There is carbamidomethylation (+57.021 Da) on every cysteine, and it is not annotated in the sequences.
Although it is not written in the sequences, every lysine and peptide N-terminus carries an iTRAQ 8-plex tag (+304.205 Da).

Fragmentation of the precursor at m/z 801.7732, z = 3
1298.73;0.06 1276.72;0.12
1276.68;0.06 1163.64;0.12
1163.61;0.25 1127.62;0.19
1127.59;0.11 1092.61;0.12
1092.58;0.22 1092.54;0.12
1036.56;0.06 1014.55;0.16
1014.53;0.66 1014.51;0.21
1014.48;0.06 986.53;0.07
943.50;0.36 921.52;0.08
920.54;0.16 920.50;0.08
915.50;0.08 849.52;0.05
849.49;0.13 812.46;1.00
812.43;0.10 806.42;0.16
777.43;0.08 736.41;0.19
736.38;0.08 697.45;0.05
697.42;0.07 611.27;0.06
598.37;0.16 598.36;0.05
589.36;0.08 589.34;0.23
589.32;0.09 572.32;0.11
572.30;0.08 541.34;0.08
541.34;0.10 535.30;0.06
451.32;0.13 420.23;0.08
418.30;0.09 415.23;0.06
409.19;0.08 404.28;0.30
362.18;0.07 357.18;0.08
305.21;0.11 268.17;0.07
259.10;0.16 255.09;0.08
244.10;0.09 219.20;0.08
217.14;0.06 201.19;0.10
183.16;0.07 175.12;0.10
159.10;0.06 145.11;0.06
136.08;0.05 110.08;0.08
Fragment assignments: 175.12 y1 +R | 589.34 y5 | 736.41 y6 +F | 849.49 y7 +L | 920.54 y8 +A | 1092.58 y10 +GD | 1163.61 y11 +A | 1276.72 y12 +L | 404.28 b1 +V | 541.34 b2 +H | 598.36 b3 +G | 697.42 b4 +V | 812.46 b5 +D | 943.50 b6 +M | 1014.53 b7 +A | 1127.62 b8 +I | 362.18 y3-17 | 572.32 y5-17 | 915.50 a6 | 986.53 a7 | 268.17 PLG internal | 409.19 HGVD internal | 415.23 FPLG internal | 305.21 tag ion
Assignment: VHGVDMAILAGDALFPLGFR
Estimated confidence: 99%
Modifications: only the fixed ones | Calculated monoisotopic mass: 2402.3087 Da | Share of listed intensity explained: 56% | Cleavages seen: 15 of 19 | Source protein: Uncharacterized protein (Ahy_B03g061946, A0A444ZST8) | Residues the ladder does not order: G11-D12, P16-F19

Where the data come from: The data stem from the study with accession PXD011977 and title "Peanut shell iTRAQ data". The sample was sourced from Arachis hypogaea. Sample details: run type: fraction series; material: shell; extract: high-pH reversed-phase peptide fraction; itraq channels: mixed treatment conditions. The enzyme used for digestion was trypsin. The experiment used TripleTOF 5600 as its mass spectrometer.